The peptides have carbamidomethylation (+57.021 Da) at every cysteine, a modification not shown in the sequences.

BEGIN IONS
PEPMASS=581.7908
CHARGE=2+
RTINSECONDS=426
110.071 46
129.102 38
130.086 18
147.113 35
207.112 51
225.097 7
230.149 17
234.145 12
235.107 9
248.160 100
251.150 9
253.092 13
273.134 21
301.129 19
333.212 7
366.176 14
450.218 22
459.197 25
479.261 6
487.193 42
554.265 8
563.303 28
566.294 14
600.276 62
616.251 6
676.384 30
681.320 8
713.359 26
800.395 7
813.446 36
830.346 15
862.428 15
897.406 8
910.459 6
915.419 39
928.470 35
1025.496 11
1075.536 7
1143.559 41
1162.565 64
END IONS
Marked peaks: 147.11: y1+ | 248.16: y2+ | 450.22: y4+ | 563.30: y5+ | 676.38: y6+ | 813.45: y7+ | 928.47: y8+ | 1075.54: y9+ | 235.11: b2+ | 487.19: b4+ | 600.28: b5+ | 713.36: b6+ | 800.40: b7+ | 915.42: b8+ | 129.10: y1-H2O+ | 130.09: y1-NH3+ | 230.15: y2-H2O+ | 910.46: y8-H2O+ | 897.41: b8-H2O+ | 207.11: a2+ | 459.20: a4+ | 1162.57: p+ | 225.10: int DH-CO | 251.15: int HL | 253.09: int DH | 366.18: int DHL | 479.26: int DHLI | 110.07: imm H
Peptide matches:
1) SFDHLISDTK - almost certain, 99%
Mass error: +0.4 ppm
Intensity explained: 82%
Cleavages seen: 9 of 9
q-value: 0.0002
Measured neutral mass: 1161.567 Da
Stretches of unproven order: none

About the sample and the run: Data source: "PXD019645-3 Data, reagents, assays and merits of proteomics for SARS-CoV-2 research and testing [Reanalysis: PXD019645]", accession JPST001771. Conditions of this sample: material: cells. Proteolytic enzyme: trypsin. Mass spectrometer: Orbitrap Fusion Lumos.